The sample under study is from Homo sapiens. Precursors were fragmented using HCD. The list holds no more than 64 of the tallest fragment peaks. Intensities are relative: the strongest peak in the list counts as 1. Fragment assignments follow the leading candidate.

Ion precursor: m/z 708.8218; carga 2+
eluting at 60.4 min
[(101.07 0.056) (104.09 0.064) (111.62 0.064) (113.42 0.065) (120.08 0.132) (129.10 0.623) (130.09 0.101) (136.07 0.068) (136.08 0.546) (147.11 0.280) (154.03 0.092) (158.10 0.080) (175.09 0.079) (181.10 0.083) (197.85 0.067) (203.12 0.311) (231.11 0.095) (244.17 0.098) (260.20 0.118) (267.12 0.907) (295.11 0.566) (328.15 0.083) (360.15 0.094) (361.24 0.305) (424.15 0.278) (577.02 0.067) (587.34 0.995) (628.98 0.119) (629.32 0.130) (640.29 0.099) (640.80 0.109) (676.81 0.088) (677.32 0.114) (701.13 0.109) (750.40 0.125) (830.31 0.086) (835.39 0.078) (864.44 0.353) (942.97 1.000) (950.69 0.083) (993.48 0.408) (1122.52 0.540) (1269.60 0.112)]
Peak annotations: 147.11 -> y1, 260.20 -> y2, 361.24 -> y3, 587.34 -> y5, 750.40 -> y6, 864.44 -> y7, 993.48 -> y8, 1122.52 -> y9, 1269.60 -> y10, 295.11 -> b2, 424.15 -> b3, 830.31 -> b6, 129.10 -> y1-H2O, 130.09 -> y1-NH3, 231.11 -> b2-CH4SO, 360.15 -> b3-CH4SO, 267.12 -> a2, 328.15 -> int(PET), 120.08 -> Imm-F, 136.08 -> Imm-Y
Call: M[Oxidation]FEENYPETLK (confident)
Modified residues: oxidation on M1
Chemical formula: C63H93N13O22S
Theoretical neutral mass: 1415.6279 Da
Matched intensity: 68%
Bond coverage: 9 of 10
Taxon: Homo sapiens
Observed mass: 1415.629 Da
Stretches of unproven order: P7-E8